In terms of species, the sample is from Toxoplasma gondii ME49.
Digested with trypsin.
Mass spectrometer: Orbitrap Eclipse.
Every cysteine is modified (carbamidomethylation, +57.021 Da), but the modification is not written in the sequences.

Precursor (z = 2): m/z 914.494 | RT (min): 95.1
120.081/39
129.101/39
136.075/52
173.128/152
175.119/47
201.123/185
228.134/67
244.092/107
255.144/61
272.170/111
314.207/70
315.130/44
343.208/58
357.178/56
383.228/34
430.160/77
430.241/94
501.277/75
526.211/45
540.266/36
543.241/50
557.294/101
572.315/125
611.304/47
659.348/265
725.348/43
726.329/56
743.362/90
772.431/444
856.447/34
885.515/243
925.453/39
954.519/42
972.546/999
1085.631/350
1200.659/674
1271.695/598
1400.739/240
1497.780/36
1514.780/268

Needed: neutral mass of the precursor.
1826.973 Da, i.e. (m/z − 1.00728) × 2.

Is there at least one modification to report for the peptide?
Negative.

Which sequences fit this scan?
1. SLLNEADISILSAASAPR (prob. 99%)

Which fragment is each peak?
173.13: a2, 175.12: y1, 201.12: b2, 228.13: int. LN, 244.09: int. NE, 255.14: y2-NH3, 272.17: y2, 314.21: b3, 315.13: int. NEA, 343.21: y3, 357.18: int. LNE, 430.24: y4, 501.28: y5, 540.27: b5-NH3, 557.29: b5, 572.32: y6, 611.30: b6-NH3, 659.35: y7, 725.35: b7-H2O, 726.33: b7-NH3, 743.36: b7, 772.43: y8, 856.45: b8, 885.52: y9, 972.55: y10, 1085.63: y11, 1200.66: y12, 1271.70: y13, 1400.74: y14, 1514.78: y15